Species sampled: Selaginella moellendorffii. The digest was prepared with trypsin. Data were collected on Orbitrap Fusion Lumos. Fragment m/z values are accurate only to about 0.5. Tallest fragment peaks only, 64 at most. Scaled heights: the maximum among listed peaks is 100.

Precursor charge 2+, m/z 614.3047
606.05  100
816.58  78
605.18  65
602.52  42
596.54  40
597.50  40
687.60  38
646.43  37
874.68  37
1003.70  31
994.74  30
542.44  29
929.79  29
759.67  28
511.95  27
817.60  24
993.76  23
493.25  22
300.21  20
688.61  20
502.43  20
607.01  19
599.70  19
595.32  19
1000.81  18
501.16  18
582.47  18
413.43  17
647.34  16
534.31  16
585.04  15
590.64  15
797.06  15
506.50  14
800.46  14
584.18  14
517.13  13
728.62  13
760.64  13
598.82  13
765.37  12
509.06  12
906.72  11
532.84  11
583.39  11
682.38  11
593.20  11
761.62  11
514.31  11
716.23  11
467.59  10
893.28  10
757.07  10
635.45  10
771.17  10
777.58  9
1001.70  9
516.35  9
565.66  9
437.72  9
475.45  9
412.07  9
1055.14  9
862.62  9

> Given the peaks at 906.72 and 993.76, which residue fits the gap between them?
The residue matching the gap of 87.04 is serine (S), residue mass 87.03.

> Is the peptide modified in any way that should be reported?
No, none.

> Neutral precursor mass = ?
1226.595 Da, which is the difference m/z − 1.00728 multiplied by 2.

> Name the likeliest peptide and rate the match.
YASFIDLQDR [very likely, 95%]

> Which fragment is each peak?
ion	m/z
y5	646.43
y6	759.67
y7	906.72
y8	993.76
b5	582.47
precursor-18^2	605.18
y5 iso1	647.34
y6 iso1	760.64

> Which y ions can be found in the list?
y5, y6, y7 and y8.

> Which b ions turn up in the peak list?
b5.

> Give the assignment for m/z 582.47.
m/z 582.47 is due to b5, that is, the first 5 residues (YASFI), charge 1+.

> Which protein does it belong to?
phenylalanine--tRNA ligase (SELMODRAFT_175180, D8RYL6), residues 138 to 147 (shared; other genes: 1).